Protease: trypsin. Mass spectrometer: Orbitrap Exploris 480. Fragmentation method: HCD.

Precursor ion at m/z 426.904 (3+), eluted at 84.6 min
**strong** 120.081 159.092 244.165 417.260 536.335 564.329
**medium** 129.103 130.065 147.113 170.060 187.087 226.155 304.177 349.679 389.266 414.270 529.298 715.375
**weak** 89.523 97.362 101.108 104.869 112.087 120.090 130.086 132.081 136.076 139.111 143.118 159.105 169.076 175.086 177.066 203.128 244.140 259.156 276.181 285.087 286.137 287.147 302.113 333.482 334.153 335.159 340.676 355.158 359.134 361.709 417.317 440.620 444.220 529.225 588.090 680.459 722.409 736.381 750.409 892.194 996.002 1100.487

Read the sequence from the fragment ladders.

The precursor has m/z 426.904 and charge 3+, which gives a neutral mass of 1277.690 Da.

y series, C-terminal end first, starting from the mass of water plus a proton (19.018):
y1 147.113: +128.095 = K
y2 244.165: +97.052 = P
y4 414.270: +170.105 = a gap consistent with A + V, or G + L/I
y5 529.298: +115.028 = D
y6 715.375: +186.077 = W
Beyond the last y ion, up to the whole peptide (MH+): 563.32 = unidentified residues

The b series is read from the N-terminus and starts from a proton (1.007):
b2 304.177: +303.170 = a gap consistent with F + R
b3 417.260: +113.083 = L/I
b4 564.329: +147.069 = F
b5 750.409: +186.080 = W

That gives [303.170]LFWD[170.105]PK; these steps do not settle the rest. L is written for L/I.

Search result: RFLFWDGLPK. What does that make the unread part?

RF accounts for the 303.170 gap (calc. 303.170).
GL accounts for the 170.105 gap (calc. 170.106).
Its calculated mass is 1277.692 Da, and the precursor gives 1277.690.

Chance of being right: 99%
Interpreted peaks: Imm-K (101.108); Imm-R-NH3 (112.087); Imm-F (120.081); y1-H2O (129.103); y1-NH3 (130.086); y1 (147.113); Imm-W (159.092); y2-H2O (226.155); y2 (244.165); a2 (276.181); internal DGL (286.137); b2-NH3 (287.147); internal WD (302.113); b2 (304.177); internal FW (334.153); y6-NH3++ (349.679); internal WDG (359.134); a3 (389.266); y4 (414.270); b3 (417.260); y5 (529.298); a4 (536.335); b4 (564.329); y6 (715.375); a5 (722.409); b5 (750.409)